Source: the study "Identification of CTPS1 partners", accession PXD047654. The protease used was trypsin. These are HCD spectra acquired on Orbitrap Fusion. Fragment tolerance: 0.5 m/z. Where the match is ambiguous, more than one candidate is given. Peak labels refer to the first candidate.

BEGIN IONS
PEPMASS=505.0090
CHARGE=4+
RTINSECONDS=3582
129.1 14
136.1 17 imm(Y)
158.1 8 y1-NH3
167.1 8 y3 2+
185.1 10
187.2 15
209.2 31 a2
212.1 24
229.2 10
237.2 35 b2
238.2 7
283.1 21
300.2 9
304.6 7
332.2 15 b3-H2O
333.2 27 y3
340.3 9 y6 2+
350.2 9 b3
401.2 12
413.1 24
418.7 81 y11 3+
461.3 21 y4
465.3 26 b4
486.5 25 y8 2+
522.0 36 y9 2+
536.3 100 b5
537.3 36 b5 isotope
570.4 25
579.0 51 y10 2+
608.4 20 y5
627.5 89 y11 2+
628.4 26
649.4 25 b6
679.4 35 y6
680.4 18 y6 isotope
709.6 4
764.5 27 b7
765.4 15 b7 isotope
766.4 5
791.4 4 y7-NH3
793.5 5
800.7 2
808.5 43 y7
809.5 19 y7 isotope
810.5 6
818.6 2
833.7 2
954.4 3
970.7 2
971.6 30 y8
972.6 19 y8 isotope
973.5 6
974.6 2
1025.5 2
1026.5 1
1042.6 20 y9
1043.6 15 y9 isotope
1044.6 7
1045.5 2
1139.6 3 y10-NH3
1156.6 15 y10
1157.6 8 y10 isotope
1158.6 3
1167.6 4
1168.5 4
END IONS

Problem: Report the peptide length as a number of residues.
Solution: 18 residues long.

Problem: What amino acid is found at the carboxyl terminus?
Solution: Arginine, written R.

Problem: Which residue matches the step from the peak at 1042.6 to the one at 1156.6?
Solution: The distance between the peaks is 114.0, which fits the residue mass of asparagine (N), 114.0.

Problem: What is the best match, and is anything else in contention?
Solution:
1. HVLDALDPNAYEAFKASR | 0.99

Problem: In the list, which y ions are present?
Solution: y3, y4, y5, y6, y7, y8, y9, y10 and y11.